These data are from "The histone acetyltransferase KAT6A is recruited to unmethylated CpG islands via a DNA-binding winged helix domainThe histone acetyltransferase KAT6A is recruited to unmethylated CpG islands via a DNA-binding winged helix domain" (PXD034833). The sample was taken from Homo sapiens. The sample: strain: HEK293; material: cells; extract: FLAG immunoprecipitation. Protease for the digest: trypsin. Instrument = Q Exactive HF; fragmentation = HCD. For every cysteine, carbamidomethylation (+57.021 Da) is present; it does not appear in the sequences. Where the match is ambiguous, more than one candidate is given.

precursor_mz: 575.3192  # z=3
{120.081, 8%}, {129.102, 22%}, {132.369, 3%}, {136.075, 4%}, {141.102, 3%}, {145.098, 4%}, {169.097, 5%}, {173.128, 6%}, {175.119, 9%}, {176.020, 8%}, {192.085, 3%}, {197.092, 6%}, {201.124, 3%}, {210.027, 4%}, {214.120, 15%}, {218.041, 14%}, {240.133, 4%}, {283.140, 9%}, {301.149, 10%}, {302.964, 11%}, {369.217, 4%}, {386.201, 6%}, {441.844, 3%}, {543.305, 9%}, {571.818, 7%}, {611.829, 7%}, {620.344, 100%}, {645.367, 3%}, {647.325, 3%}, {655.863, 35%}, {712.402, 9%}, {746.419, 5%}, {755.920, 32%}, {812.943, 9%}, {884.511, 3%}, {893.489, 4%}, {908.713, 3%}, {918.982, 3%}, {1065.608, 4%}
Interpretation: VNSLAPGPISGTEGLRR, probability 0.99
Elemental formula: C73H126N24O24
Precursor error: -1.1 ppm
Matched intensity: 70%
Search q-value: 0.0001
Protein: Peroxisomal 2,4-dienoyl-CoA reductase [(3E)-enoyl-CoA-producing] (DECR2, Q9NUI1)
Protein's organism: Homo sapiens
Order taken from the database: P8-R16
Peak labels: {"int AP-CO": 141.102, "int AP": 169.097, "int SL-CO": 173.128, "y1": 175.119, "b2-NH3": 197.092, "int SL": 201.124, "b2": 214.120, "b3-H2O": 283.140, "b3": 301.149, "int NSLA": 386.201, "y10 2+": 543.305, "y11 2+": 571.818, "y12-NH3 2+": 611.829, "y12 2+": 620.344, "y13 2+": 655.863, "y14 2+": 712.402, "y15 2+": 755.920, "y16 2+": 812.943}